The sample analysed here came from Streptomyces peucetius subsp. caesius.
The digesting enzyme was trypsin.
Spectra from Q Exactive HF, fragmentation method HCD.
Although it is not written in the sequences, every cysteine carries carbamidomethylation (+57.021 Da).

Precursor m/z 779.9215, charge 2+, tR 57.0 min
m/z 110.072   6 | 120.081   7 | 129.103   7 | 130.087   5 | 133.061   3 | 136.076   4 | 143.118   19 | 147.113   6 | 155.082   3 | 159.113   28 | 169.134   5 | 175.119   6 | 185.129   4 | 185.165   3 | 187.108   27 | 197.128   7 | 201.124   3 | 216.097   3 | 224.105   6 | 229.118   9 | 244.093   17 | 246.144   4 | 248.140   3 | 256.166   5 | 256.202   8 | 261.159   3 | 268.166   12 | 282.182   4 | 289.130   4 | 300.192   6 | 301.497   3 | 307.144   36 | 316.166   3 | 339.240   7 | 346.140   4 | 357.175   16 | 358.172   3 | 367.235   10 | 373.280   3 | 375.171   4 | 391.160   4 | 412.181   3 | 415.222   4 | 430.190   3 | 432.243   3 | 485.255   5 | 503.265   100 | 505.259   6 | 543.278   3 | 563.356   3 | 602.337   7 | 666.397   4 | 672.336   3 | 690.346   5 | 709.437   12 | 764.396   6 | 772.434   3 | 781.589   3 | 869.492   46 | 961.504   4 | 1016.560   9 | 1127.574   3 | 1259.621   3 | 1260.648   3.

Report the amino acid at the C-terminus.
Lysine, written K.

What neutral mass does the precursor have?
Multiplying (m/z − 1.00728) by 2 gives a neutral mass of 1557.828 Da.

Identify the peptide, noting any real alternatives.
SVIDQFPGLVPVCK
Estimated confidence: 99%

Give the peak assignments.
147.113 (y_1), 307.144 (y_2), 503.265 (y_4), 602.337 (y_5), 772.434 (y_7), 869.492 (y_8), 1016.560 (y_9), 187.108 (b_2), 300.192 (b_3), 415.222 (b_4), 543.278 (b_5), 690.346 (b_6), 129.103 (y_1-H2O), 130.087 (y_1-NH3), 485.255 (y_4-H2O), 282.182 (b_3-H2O), 672.336 (b_6-H2O), 159.113 (a_2), 155.082 (int(PG)), 169.134 (int(VP-CO)), 197.128 (int(VP)), 201.124 (int(ID-CO)), 216.097 (int(DQ-CO)), 229.118 (int(ID)), 244.093 (int(DQ)), 268.166 (int(PGL)), 357.175 (int(IDQ)), 367.235 (int(PGLV)), 391.160 (int(DQF)), 563.356 (int(PGLVPV)), 120.081 (imm F)

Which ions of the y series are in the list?
y1, y2, y4, y5, y7, y8 and y9.

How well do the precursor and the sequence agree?
m/z (calc) = 779.9185; error = +3.8 ppm.

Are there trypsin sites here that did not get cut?
Zero missed sites.